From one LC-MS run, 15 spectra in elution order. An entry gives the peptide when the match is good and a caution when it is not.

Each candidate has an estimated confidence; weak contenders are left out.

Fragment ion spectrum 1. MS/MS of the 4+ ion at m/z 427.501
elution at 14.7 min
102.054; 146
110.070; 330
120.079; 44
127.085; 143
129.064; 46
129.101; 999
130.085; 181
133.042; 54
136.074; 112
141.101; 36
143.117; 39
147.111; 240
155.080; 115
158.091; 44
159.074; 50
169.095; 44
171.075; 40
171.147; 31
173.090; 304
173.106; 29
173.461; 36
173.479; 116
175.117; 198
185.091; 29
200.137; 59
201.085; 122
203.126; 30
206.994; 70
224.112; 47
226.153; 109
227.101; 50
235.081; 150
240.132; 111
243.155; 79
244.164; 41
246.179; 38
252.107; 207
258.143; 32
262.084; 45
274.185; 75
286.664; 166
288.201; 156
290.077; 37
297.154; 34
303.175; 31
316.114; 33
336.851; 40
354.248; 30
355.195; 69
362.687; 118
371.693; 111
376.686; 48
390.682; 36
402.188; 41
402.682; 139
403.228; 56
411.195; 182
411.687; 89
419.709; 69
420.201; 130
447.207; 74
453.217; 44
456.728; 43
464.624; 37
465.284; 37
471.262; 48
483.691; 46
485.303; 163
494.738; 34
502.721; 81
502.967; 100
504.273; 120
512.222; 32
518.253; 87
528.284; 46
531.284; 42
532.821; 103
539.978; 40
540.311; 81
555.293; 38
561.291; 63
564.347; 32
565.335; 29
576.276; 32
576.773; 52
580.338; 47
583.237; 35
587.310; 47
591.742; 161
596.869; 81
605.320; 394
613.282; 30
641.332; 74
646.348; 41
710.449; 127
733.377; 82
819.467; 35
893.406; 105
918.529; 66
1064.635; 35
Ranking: {"AEDAKKPEKPKPAAVK": "99%"}
Assigned peaks: [(102.054, "imm. E"), (129.101, "y1-H2O+"), (130.085, "y1-NH3+"), (147.111, "y1+"), (173.090, "a2+"), (201.085, "b2+"), (243.155, "y5++"), (246.179, "y2+"), (316.114, "b3+"), (464.624, "y13+++"), (485.303, "y5+"), (502.967, "y14+++"), (532.821, "y10++"), (596.869, "y11++"), (710.449, "y7+"), (1064.635, "y10+")]

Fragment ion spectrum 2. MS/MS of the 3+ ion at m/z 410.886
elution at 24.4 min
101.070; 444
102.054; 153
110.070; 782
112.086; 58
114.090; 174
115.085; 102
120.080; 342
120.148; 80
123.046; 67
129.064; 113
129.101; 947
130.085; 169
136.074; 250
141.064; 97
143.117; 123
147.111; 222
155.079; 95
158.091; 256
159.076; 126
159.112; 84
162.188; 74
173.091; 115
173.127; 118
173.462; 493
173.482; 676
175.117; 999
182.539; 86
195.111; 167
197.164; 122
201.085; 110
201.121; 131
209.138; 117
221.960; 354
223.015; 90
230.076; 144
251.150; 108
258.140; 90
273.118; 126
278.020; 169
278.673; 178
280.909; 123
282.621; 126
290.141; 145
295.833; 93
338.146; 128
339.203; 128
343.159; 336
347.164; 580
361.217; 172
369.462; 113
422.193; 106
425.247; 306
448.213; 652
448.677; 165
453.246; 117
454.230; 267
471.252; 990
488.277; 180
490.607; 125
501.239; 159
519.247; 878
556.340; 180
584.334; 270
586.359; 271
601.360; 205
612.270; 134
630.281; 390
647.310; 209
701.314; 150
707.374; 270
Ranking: {"KINDIQATGDR": "99%"}
Assigned peaks: [(101.070, "imm. Q"), (112.086, "imm. R-NH3"), (158.091, "y1-NH3+"), (175.117, "y1+"), (273.118, "y2-NH3+"), (290.141, "y2+"), (339.203, "b3-NH3+"), (343.159, "int IND"), (347.164, "y3+"), (448.213, "y4+"), (453.246, "b4-H2O+"), (454.230, "b4-NH3+"), (471.252, "b4+"), (501.239, "y5-H2O+"), (519.247, "y5+"), (556.340, "a5+"), (584.334, "b5+"), (630.281, "y6-NH3+"), (647.310, "y6+")]

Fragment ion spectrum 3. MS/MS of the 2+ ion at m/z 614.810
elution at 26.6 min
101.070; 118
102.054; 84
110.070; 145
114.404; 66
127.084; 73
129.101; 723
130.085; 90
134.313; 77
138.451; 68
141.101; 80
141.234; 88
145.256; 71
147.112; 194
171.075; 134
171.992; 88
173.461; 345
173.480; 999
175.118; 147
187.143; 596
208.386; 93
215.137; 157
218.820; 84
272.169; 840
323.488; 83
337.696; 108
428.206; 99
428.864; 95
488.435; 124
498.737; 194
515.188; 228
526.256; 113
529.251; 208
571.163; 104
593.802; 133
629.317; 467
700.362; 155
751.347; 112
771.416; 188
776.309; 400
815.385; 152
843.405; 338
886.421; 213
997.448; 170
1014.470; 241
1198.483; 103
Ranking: {"TIQADAPQQEK": "99%"}
Assigned peaks: [(101.070, "imm. Q"), (102.054, "imm. E"), (129.101, "y1-H2O+"), (130.085, "y1-NH3+"), (147.112, "y1+"), (187.143, "a2+"), (215.137, "b2+"), (498.737, "y9-H2O++"), (529.251, "b5+"), (629.317, "y5+"), (700.362, "y6+"), (815.385, "y7+"), (886.421, "y8+"), (997.448, "y9-NH3+"), (1014.470, "y9+")]

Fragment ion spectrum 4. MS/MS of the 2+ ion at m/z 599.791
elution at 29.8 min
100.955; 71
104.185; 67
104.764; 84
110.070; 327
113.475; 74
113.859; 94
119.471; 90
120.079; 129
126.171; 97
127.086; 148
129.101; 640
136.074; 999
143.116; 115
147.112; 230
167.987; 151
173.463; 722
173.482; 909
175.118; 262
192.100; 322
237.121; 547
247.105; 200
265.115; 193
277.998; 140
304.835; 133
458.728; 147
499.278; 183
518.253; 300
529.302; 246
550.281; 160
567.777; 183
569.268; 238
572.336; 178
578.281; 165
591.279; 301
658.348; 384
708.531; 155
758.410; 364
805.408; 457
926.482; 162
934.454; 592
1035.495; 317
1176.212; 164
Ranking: {"YTEFEERPK": "99%"}
Assigned peaks: [(120.079, "imm. F"), (129.101, "y1-H2O+"), (136.074, "imm. Y"), (147.112, "y1+"), (237.121, "a2+"), (247.105, "b2-H2O+"), (265.115, "b2+"), (458.728, "y7-H2O++"), (518.253, "y8++"), (529.302, "y4+"), (591.279, "precursor-NH3++"), (658.348, "y5+"), (805.408, "y6+"), (934.454, "y7+"), (1035.495, "y8+")]

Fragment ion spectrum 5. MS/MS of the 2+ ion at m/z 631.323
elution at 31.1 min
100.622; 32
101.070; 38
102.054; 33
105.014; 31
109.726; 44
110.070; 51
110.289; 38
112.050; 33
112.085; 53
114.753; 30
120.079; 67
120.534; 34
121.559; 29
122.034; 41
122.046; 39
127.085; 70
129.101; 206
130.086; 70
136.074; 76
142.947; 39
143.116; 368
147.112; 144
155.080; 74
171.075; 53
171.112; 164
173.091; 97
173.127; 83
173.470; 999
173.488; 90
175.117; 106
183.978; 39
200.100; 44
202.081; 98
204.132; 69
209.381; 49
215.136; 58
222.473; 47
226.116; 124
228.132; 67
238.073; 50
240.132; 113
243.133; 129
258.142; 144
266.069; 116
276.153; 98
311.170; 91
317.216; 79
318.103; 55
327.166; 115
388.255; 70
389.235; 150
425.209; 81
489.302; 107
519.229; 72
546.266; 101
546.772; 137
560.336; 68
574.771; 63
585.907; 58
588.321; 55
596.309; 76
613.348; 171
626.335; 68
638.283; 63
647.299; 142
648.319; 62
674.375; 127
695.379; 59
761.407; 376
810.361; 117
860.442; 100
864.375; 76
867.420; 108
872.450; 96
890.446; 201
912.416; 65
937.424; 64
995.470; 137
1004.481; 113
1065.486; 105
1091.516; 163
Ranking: {"GLSNESNATAAVK": "99%"}
Assigned peaks: [(102.054, "imm. E"), (129.101, "y1-H2O+"), (130.086, "y1-NH3+"), (143.116, "a2+"), (147.112, "y1+"), (171.112, "b2+"), (240.132, "b3-H2O+"), (258.142, "b3+"), (317.216, "y3+"), (388.255, "y4+"), (489.302, "y5+"), (546.266, "y11++"), (546.772, "y11++ isotope"), (560.336, "y6+"), (674.375, "y7+"), (761.407, "y8+"), (872.450, "y9-H2O+"), (890.446, "y9+"), (1004.481, "y10+"), (1091.516, "y11+")]

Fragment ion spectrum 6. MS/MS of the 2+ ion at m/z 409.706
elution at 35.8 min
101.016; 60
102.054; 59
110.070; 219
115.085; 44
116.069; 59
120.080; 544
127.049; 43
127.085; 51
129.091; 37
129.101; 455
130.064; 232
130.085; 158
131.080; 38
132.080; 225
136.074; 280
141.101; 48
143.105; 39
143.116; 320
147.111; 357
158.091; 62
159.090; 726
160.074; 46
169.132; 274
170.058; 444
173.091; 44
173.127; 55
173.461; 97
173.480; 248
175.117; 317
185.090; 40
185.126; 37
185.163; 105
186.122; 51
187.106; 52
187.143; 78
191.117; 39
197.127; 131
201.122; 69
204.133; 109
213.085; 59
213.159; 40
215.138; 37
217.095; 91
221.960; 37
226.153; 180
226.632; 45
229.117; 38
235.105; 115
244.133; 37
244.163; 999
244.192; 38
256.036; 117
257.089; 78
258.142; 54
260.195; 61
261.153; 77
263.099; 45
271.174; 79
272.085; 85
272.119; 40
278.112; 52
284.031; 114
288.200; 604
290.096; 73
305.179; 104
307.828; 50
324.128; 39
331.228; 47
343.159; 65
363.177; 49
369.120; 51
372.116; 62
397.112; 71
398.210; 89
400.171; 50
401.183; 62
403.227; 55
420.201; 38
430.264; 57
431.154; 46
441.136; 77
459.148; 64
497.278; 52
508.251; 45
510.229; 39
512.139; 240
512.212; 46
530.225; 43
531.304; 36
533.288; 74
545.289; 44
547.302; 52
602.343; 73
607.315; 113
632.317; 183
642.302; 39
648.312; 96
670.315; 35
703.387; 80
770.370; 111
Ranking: {"WSDSVPK": "98%"}
Assigned peaks: [(129.101, "y1-H2O+"), (130.085, "y1-NH3+"), (147.111, "y1+"), (159.090, "imm. W"), (226.153, "y2-H2O+"), (244.163, "y2+"), (272.085, "int SDS-H2O"), (290.096, "int SDS"), (430.264, "y4+"), (545.289, "y5+"), (632.317, "y6+")]

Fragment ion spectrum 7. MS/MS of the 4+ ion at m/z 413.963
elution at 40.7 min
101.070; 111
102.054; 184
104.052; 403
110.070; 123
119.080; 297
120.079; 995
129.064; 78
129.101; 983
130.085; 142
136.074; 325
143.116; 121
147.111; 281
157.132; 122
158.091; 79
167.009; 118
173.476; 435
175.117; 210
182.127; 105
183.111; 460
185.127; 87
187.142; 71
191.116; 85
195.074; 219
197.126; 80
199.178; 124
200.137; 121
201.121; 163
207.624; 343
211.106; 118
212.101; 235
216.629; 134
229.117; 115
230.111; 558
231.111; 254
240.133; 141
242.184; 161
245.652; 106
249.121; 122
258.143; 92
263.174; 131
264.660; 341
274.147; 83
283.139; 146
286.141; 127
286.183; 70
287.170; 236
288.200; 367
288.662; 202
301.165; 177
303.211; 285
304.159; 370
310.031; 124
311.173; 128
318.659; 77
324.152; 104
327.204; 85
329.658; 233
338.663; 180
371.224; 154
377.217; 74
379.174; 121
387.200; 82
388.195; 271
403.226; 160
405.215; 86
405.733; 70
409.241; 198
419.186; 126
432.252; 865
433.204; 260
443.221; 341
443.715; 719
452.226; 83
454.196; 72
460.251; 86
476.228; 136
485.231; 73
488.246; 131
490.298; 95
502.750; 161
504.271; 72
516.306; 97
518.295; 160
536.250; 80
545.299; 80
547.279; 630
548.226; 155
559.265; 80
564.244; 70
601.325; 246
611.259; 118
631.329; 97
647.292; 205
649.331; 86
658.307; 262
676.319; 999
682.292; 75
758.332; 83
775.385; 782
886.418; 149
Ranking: {"QFIAEAKDTLMTER": "99%"}
Assigned peaks: [(101.070, "a1+"), (102.054, "imm. E"), (104.052, "imm. M"), (120.079, "imm. F"), (158.091, "y1-NH3+"), (175.117, "y1+"), (304.159, "y2+"), (387.200, "y3-H2O+"), (433.204, "y7++"), (443.221, "b4-NH3+"), (443.715, "b8-NH3++"), (452.226, "b8++"), (460.251, "b4+"), (488.246, "y8-H2O++"), (502.750, "b9++"), (536.250, "y4+"), (649.331, "y5+"), (886.418, "b8-NH3+")]

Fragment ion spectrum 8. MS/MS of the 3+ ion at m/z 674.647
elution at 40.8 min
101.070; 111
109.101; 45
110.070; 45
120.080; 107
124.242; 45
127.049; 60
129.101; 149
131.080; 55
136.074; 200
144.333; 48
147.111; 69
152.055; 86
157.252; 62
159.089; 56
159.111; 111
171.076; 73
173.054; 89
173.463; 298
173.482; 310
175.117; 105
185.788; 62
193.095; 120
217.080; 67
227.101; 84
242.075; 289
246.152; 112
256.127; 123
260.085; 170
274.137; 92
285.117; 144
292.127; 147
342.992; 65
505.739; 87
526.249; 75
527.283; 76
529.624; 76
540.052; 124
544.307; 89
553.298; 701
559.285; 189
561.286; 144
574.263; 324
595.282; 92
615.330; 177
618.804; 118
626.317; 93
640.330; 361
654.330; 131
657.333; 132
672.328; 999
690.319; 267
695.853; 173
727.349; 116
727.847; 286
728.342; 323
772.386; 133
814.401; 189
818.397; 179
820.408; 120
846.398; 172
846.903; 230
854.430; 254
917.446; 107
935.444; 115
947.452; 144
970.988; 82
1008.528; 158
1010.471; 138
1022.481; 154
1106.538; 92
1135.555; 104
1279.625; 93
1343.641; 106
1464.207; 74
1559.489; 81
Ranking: {"GDSAGYQPEGLEKPM[Oxidation]AEAR": "99%"}
Assigned peaks: [(101.070, "imm. Q"), (136.074, "imm. Y"), (173.054, "b2+"), (175.117, "y1+"), (242.075, "b3-H2O+"), (246.152, "y2+"), (260.085, "b3+"), (292.127, "int AGY"), (526.249, "int PEGLE"), (527.283, "y10-CH4SO++"), (559.285, "y10++"), (626.317, "y6-CH4SO+"), (640.330, "y12-CH4SO++"), (672.328, "y12++"), (690.319, "y6+"), (727.349, "y13-H2O++"), (727.847, "y13-NH3++"), (814.401, "y15-CH4SO++"), (846.398, "y15++"), (846.903, "y15++ isotope"), (947.452, "y8+"), (1343.641, "y12+")]

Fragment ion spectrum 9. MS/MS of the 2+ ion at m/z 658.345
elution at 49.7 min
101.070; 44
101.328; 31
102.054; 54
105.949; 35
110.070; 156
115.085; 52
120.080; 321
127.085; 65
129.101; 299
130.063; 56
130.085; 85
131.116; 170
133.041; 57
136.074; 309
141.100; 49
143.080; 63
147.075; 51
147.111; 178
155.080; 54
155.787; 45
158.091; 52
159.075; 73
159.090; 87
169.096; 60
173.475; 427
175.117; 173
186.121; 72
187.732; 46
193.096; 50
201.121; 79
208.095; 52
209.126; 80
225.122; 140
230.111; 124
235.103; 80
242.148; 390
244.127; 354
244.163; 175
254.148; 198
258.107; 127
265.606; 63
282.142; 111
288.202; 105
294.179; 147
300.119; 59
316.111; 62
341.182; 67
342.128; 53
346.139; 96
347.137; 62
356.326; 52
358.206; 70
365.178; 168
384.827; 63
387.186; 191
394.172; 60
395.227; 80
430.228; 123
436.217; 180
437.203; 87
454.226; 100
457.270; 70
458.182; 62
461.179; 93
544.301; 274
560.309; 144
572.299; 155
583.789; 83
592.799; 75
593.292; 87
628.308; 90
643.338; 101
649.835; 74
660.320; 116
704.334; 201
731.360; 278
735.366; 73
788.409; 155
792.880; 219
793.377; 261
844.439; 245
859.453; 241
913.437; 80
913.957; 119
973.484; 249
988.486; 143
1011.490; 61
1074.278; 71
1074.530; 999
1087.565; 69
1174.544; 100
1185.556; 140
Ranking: {"IQTELANEELR": "99%"}
Assigned peaks: [(101.070, "imm. Q"), (102.054, "imm. E"), (158.091, "y1-NH3+"), (175.117, "y1+"), (225.122, "b2-NH3+"), (242.148, "b2+"), (288.202, "y2+"), (454.226, "b4-H2O+"), (592.799, "y10-H2O++"), (593.292, "y10-NH3++"), (649.835, "precursor-NH3++"), (660.320, "y5+"), (731.360, "y6+"), (844.439, "y7+"), (973.484, "y8+"), (1074.530, "y9+"), (1185.556, "y10-NH3+")]

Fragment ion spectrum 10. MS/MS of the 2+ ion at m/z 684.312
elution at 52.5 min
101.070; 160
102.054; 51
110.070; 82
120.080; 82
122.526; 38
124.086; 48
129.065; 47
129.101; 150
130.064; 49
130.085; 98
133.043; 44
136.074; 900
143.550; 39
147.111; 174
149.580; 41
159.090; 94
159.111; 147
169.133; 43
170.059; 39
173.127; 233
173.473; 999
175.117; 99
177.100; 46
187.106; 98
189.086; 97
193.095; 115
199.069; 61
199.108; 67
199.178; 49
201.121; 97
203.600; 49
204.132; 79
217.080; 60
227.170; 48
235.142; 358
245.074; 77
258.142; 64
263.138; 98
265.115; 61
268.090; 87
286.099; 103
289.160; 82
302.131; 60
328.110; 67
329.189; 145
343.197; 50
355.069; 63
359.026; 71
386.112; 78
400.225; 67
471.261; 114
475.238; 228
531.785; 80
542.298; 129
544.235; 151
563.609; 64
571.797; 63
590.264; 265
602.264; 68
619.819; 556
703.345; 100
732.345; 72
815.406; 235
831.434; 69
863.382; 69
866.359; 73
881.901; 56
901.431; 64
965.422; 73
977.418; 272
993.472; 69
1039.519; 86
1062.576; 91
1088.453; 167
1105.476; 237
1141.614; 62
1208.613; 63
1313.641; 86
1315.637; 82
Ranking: {"YVQNC[Carbamidomethyl]IDWNR": "99%"}
Assigned peaks: [(101.070, "imm. Q"), (133.043, "imm. C(cam)"), (136.074, "imm. Y"), (159.090, "imm. W"), (175.117, "y1+"), (235.142, "a2+"), (263.138, "b2+"), (289.160, "y2+"), (475.238, "y3+"), (544.235, "y8-H2O++"), (590.264, "y4+"), (703.345, "y5+"), (863.382, "y6+"), (977.418, "y7+"), (1088.453, "y8-NH3+"), (1105.476, "y8+")]

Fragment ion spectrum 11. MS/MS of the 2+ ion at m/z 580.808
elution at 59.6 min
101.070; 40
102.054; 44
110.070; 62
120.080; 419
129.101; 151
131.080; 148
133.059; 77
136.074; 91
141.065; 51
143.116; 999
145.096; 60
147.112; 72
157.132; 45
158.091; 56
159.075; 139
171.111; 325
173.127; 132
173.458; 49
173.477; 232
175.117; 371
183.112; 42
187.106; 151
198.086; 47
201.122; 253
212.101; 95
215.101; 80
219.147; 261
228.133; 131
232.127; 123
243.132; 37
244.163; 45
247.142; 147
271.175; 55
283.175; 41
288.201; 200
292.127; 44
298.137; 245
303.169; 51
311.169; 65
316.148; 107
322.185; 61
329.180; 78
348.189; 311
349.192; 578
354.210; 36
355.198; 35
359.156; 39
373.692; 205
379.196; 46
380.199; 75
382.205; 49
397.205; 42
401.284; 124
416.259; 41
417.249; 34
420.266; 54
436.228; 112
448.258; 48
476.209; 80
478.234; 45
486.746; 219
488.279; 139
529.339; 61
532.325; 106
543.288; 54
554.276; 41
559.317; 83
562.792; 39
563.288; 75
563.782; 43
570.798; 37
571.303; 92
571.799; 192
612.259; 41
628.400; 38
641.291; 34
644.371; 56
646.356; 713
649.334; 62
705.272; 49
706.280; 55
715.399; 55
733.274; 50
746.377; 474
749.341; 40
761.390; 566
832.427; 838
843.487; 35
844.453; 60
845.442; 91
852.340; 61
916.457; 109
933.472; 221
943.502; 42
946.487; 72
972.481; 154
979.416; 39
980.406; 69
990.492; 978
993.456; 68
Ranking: {"GLGTADNMLIR": "99%"}
Assigned peaks: [(131.080, "int GT-CO"), (141.065, "int GT-H2O"), (143.116, "a2+"), (158.091, "y1-NH3+"), (159.075, "int GT"), (171.111, "b2+"), (175.117, "y1+"), (228.133, "b3+"), (271.175, "y2-NH3+"), (288.201, "y2+"), (311.169, "b4-H2O+"), (329.180, "b4+"), (382.205, "b5-H2O+"), (401.284, "y3+"), (486.746, "y9-H2O++"), (532.325, "y4+"), (543.288, "y10-H2O++"), (571.799, "precursor-H2O++"), (612.259, "b7-NH3+"), (761.390, "y6+"), (832.427, "y7+"), (933.472, "y8+"), (972.481, "y9-H2O+"), (990.492, "y9+")]
Likely co-fragmented peptide: QSVEADIAGLR, charge 2, m/z 579.81; its peaks: y4+ 416.259, y5+ 529.339, y6+ 644.371, y7+ 715.399

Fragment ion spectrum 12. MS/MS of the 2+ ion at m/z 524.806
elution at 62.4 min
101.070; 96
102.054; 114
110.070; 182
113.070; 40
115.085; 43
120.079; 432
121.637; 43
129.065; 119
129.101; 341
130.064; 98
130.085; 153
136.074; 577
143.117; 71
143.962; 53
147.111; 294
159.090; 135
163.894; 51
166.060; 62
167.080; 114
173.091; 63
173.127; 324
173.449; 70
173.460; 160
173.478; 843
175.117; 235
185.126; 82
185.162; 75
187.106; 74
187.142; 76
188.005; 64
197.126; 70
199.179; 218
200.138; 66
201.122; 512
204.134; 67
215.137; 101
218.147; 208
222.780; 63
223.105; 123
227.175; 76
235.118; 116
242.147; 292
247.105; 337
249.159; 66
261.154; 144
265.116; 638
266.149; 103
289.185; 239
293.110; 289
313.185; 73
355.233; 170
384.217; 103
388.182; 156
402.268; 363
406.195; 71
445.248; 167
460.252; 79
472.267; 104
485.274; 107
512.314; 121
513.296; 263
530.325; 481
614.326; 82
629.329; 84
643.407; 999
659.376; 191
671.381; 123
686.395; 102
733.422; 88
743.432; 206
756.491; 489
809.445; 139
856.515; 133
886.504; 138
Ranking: {"EYIIQLAAK": "99%"}
Assigned peaks: [(101.070, "imm. Q"), (102.054, "a1+"), (129.101, "y1-H2O+"), (130.085, "y1-NH3+"), (136.074, "imm. Y"), (147.111, "y1+"), (185.126, "int LA"), (199.179, "int II-CO"), (200.138, "y2-H2O+"), (201.122, "y2-NH3+"), (218.147, "y2+"), (227.175, "int II"), (242.147, "int IQ"), (265.116, "a2+"), (289.185, "y3+"), (293.110, "b2+"), (313.185, "int QLA"), (355.233, "int IIQ"), (388.182, "b3-H2O+"), (402.268, "y4+"), (406.195, "b3+"), (513.296, "y5-NH3+"), (530.325, "y5+"), (629.329, "b5-H2O+"), (643.407, "y6+"), (756.491, "y7+")]

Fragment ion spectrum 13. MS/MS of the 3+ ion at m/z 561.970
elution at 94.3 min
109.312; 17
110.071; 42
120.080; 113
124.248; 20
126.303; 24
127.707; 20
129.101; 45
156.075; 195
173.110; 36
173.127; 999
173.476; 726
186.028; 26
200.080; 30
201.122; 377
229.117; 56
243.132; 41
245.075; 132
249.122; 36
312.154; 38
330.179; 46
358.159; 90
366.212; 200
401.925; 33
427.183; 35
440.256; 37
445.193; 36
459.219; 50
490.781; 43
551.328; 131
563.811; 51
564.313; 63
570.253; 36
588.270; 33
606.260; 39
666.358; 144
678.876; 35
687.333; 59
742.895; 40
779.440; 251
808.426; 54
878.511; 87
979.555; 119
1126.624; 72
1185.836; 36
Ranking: {"SLEDIFTVLDGKPIH": "99%"}
Assigned peaks: [(110.071, "imm. H"), (120.080, "imm. F"), (156.075, "y1+"), (173.127, "a2+"), (201.122, "b2+"), (229.117, "int DI"), (243.132, "int LE"), (245.075, "int ED"), (249.122, "int FT"), (312.154, "b3-H2O+"), (358.159, "int LED"), (366.212, "y3+"), (427.183, "b4-H2O+"), (445.193, "b4+"), (551.328, "y5+"), (563.811, "y10++"), (564.313, "y10++ isotope"), (666.358, "y6+"), (687.333, "b6-H2O+"), (779.440, "y7+"), (878.511, "y8+"), (979.555, "y9+"), (1126.624, "y10+")]

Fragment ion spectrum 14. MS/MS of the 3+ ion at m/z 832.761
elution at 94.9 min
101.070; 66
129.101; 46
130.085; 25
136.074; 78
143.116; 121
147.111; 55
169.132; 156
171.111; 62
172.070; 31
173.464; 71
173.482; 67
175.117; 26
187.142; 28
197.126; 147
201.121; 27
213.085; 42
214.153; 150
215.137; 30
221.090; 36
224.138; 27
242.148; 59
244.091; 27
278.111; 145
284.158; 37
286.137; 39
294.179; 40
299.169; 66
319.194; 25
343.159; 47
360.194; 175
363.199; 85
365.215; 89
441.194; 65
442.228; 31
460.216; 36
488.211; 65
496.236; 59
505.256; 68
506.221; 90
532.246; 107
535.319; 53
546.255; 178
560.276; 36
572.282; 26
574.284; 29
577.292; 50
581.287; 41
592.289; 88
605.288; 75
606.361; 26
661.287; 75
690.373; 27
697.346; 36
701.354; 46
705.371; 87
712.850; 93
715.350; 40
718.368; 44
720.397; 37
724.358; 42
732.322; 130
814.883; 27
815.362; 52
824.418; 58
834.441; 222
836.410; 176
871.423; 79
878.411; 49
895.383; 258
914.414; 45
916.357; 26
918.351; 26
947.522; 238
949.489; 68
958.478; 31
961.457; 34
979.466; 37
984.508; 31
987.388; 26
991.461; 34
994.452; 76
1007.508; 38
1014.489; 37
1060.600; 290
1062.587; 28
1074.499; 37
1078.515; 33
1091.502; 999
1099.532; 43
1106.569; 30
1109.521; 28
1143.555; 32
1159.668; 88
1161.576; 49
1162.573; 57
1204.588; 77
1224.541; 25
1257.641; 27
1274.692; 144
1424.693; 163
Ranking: {"GLQSDTLYTVTLIPVYAEGDGQR": "99%"}
Assigned peaks: [(101.070, "imm. Q"), (136.074, "imm. Y"), (143.116, "a2+"), (171.111, "b2+"), (175.117, "y1+"), (299.169, "b3+"), (360.194, "y3+"), (532.246, "y5+"), (546.255, "y10++"), (661.287, "y6+"), (697.346, "b7-H2O+"), (701.354, "y13-NH3++"), (715.350, "b7+"), (732.322, "y7+"), (878.411, "b8+"), (895.383, "y8+"), (961.457, "b9-H2O+"), (979.466, "b9+"), (994.452, "y9+"), (1091.502, "y10+"), (1161.576, "b11-H2O+"), (1162.573, "b11-H2O+ isotope"), (1204.588, "y11+")]
Likely co-fragmented peptide: AEGSDVANAVLDGADC[Carbamidomethyl]IMLSGETAK, charge 3, m/z 832.05; its peaks: y1+ 147.111, y3+ 319.194, y5+ 505.256, y6+ 592.289, y7+ 705.371, y8+ 836.410, b10+ 914.414, y9+ 949.489, y10+ 1109.521

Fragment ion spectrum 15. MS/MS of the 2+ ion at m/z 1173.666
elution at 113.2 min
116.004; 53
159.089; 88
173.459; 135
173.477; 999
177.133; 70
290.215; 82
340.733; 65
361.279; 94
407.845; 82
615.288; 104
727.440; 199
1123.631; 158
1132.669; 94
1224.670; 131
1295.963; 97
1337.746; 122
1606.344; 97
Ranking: {"[Gln->pyro-Glu]-QFLWGPALLITPALDPGVTVVR": "60%"}
Assigned peaks: [(159.089, "imm. W"), (615.288, "b5+"), (727.440, "y7+"), (1123.631, "y11+"), (1224.670, "y12+")]

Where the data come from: Taxon: Labeo rohita. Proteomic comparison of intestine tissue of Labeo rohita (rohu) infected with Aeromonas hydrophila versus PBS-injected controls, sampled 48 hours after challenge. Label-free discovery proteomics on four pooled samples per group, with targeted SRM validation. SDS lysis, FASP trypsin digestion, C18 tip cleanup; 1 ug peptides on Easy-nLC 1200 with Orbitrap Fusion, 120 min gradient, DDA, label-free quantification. Digestion protease: trypsin. For these measurements the instrument was Orbitrap Fusion and fragmentation was done by HCD.